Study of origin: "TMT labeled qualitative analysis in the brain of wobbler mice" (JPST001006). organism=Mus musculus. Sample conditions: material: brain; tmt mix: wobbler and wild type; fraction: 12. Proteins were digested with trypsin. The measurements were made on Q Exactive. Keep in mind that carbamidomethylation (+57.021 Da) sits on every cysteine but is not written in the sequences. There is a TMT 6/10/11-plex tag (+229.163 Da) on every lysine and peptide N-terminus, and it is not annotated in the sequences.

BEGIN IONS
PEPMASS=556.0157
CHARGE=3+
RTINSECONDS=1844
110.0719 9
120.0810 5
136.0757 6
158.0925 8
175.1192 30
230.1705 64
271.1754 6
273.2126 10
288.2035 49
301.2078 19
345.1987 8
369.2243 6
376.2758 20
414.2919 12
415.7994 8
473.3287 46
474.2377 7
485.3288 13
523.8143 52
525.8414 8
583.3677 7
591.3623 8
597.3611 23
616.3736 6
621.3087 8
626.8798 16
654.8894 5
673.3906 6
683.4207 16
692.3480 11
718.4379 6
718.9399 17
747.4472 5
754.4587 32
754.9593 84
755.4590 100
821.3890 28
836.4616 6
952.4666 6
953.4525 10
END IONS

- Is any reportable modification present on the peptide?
  No, none to report.

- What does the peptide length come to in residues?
  It has 9 residues.

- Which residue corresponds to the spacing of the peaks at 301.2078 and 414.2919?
  The peaks are 113.0841 apart, matching leucine or isoleucine (L/I) with residue mass 113.0841.

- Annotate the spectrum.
  376.28 is y1; 473.33 is y2; 415.80 is y3++; 525.84 is y5++; 591.36 is y6++; 626.88 is y7++; 683.42 is y8++; 301.21 is b1; 414.29 is b2; 485.33 is b3; 616.37 is b4; 673.39 is b5; 836.46 is b6; 597.36 is b7++; 273.21 is a1; 136.08 is Y immonium; 230.17 is cleaved tag

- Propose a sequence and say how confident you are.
  * ALAMGYKPK | 99%

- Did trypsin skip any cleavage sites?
  The peptide contains none.

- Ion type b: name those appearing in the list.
  b1, b2, b3, b4, b5, b6 and b7.

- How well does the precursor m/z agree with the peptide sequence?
  From the calculated m/z, 556.0158, an error of -0.2 ppm follows.